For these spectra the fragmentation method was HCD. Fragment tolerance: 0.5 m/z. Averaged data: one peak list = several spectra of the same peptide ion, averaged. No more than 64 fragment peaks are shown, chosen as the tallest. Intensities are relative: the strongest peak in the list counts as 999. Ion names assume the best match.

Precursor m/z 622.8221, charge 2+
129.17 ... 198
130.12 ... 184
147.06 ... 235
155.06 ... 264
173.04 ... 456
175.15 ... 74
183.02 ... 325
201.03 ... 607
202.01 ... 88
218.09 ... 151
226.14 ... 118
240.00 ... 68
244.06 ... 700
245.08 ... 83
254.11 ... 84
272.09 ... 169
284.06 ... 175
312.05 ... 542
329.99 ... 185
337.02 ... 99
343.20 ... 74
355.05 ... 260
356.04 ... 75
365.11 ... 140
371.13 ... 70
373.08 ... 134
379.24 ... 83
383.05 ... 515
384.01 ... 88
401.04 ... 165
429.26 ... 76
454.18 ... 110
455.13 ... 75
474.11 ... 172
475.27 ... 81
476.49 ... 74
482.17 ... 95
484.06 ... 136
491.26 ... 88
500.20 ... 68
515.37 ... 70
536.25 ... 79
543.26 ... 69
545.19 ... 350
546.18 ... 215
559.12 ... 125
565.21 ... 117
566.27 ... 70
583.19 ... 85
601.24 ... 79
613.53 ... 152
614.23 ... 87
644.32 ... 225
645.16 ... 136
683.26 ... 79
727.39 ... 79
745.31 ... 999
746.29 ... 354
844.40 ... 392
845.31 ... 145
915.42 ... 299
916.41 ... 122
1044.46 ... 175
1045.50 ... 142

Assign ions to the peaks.
147.06: y1 | 244.06: y2 | 474.11: y4 | 545.19: y5 | 644.32: y6 | 745.31: y7 | 844.40: y8 | 915.42: y9 | 1044.46: y10 | 201.03: b2 | 329.99: b3 | 401.04: b4 | 500.20: b5 | 601.24: b6 | 226.14: y2-H2O | 727.39: y7-H2O | 183.02: b2-H2O | 312.05: b3-H2O | 383.05: b4-H2O | 482.17: b5-H2O | 583.19: b6-H2O | 683.26: b7-NH3 | 173.04: a2 | 373.08: y3 or a4 | 384.01: b4-H2O isotope | 746.29: y7 isotope | 845.31: y8 isotope | 916.41: y9 isotope | 1045.50: y10 isotope

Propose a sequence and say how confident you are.
EAEAVTVATEPK
Estimated confidence: very high
Other contenders: none found

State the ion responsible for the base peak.
m/z 745.31 is identified as y7, representing the last 7 residues (TVATEPK), charge 1+.

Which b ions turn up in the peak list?
b2, b3, b4, b5 and b6.

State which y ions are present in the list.
y1, y2, y4, y5, y6, y7, y8, y9 and y10.

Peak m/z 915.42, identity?
m/z 915.42: y9, the last 9 residues (AVTVATEPK), charge 1+.